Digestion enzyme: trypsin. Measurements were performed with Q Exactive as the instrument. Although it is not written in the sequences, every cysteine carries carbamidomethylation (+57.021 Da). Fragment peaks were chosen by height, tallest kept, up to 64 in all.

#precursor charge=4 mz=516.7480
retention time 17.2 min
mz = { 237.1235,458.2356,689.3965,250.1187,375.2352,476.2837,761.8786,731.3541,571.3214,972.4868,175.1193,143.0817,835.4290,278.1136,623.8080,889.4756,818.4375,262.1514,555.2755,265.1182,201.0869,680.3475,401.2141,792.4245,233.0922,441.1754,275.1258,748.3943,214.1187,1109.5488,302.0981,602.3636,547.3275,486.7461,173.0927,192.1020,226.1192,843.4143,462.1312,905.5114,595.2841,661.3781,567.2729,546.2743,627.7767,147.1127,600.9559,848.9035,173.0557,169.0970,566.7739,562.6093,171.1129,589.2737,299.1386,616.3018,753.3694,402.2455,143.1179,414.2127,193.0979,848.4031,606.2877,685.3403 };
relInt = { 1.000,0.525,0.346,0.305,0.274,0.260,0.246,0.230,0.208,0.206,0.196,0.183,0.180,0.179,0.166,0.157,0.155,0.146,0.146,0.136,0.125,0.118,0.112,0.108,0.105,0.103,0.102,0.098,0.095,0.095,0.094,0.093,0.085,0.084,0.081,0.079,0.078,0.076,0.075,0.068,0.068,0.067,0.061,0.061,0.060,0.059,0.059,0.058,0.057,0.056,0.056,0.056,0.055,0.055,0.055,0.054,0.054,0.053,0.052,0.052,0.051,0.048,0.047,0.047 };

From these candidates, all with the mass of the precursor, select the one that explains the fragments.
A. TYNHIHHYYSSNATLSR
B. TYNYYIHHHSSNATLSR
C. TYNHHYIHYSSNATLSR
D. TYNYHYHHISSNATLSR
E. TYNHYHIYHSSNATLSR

Option: B; peptide: TYNYYIHHHSSNATLSR.

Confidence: high, 99%
Peak annotations: [(175.1193, "y1"), (262.1514, "y2"), (375.2352, "y3"), (476.2837, "y4"), (547.3275, "y5"), (748.3943, "y7"), (835.4290, "y8"), (972.4868, "y9"), (486.7461, "y9++"), (1109.5488, "y10"), (555.2755, "y10++"), (623.8080, "y11++"), (680.3475, "y12++"), (761.8786, "y13++"), (843.4143, "y14++"), (562.6093, "y14+++"), (265.1182, "b2"), (546.2743, "y10-H2O++"), (753.3694, "y13-NH3++"), (237.1235, "a2"), (173.0927, "internal-AT"), (250.1187, "internal-YN-CO"), (275.1258, "internal-HH"), (278.1136, "internal-YN"), (414.2127, "internal-YIH"), (441.1754, "internal-YNY")]
Apparently also in the isolation window: AAAESSIQVR [z=2] - b2 143.0817, b3 214.1187, y3 402.2455, y5 602.3636, y6 689.3965, y7 818.4375, y8 889.4756